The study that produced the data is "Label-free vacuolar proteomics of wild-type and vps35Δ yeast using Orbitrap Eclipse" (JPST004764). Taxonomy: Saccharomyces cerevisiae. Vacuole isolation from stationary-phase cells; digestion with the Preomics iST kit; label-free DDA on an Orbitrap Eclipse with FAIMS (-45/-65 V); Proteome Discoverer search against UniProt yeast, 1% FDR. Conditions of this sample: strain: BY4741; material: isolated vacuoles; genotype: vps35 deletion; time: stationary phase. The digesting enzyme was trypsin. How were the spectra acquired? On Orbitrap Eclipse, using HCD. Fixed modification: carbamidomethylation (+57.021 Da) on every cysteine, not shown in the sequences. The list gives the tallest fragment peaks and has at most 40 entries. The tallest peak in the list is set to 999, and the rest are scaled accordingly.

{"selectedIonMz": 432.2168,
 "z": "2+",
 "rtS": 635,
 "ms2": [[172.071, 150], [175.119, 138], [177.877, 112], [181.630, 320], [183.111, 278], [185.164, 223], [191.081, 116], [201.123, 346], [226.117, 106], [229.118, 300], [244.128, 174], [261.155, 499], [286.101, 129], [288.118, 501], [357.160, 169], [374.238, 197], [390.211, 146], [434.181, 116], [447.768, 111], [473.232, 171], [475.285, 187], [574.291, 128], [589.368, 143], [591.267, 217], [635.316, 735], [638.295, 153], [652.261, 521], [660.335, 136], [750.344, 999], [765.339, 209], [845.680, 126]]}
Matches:
* LDCTINK | confident
Mods: only the fixed ones
Error: -3.2 ppm
Backbone bonds with an ion: 5 of 6
Source protein: U3 small nucleolar RNA-associated protein 5 (UTP5, Q04177)
Position in protein: 547-553
Residues whose order the peaks leave open: N6-K7
Marked peaks: 261.16 -> y2, 374.24 -> y3, 475.29 -> y4, 635.32 -> y5, 750.34 -> y6, 229.12 -> b2, 244.13 -> y2-NH3, 201.12 -> a2